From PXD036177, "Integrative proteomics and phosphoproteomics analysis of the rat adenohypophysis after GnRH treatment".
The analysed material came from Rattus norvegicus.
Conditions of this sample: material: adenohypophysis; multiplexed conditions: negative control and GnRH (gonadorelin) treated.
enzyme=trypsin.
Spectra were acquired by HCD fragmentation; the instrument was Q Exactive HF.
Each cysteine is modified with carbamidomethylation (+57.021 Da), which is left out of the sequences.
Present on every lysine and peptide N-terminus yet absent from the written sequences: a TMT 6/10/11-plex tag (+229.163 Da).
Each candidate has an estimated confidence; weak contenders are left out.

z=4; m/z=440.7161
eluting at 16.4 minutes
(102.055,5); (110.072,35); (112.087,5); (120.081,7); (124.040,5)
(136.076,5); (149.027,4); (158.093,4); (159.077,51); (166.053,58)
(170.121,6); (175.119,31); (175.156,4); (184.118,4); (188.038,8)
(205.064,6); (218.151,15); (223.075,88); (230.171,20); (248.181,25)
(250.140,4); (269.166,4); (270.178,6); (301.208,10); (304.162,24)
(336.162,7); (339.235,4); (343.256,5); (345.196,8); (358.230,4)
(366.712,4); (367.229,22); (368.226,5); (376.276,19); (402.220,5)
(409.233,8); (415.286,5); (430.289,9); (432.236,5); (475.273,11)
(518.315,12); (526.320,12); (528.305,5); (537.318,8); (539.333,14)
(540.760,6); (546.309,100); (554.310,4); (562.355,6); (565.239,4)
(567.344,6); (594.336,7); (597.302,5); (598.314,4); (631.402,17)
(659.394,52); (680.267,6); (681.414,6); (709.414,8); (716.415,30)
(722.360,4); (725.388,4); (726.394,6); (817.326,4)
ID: HLGATSFHDCETR
Confidence: 0.99
PTMs: only the fixed ones
Precursor error: +2.4 ppm
Intensity explained: 18%
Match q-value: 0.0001
Protein: Signal peptide, CUB and EGF-like domain-containing protein 2 (Scube2, D4AC02)
Order not shown by the fragments: L2-T5, S6-F7, C10-T12
Ions assigned: 102.06 [imm. E] | 110.07 [imm. H] | 112.09 [imm. R-NH3] | 120.08 [imm. F] | 158.09 [y1-NH3] | 175.12 [y1] | 184.12 [b1^2] | 230.17 [intact tag] | 339.24 [a1] | 367.23 [b1] | 565.24 [y4] | 680.27 [y5] | 709.41 [b5] | 817.33 [y6]